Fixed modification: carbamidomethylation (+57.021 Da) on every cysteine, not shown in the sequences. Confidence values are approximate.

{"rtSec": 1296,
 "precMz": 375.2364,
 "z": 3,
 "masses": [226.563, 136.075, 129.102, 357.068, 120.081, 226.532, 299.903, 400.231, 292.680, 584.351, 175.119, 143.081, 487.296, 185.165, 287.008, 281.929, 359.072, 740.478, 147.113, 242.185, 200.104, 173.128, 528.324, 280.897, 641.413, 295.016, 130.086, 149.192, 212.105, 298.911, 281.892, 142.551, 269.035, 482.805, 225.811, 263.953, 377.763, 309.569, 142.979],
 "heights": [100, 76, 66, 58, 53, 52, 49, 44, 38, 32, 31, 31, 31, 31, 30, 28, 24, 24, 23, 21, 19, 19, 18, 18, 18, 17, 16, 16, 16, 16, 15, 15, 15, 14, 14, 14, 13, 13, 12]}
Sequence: AAQLVLKPQR
Estimated confidence: high
PTMs: none | Molecular formula: C50H90N16O13 | Calculated mass: 1122.6873 Da | Precursor mass error: +0.0 ppm | Protein match: Glutathione synthetase (FOMPIDRAFT_1062658, S8F109) | Protein positions: 384-393 | Precursor neutral mass: 1122.687 Da | Residues the ladder does not order: Q3-L4, P8-Q9
Fragment annotation: 175.12 y1; 400.23 y3; 528.32 y4; 641.41 y5; 740.48 y6; 143.08 b2; 482.81 y8-17^2+

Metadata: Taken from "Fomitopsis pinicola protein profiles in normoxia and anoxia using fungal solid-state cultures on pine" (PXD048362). Origin (species): Fomitopsis pinicola. The protease here was trypsin. The spectra were recorded on Orbitrap Exploris 480.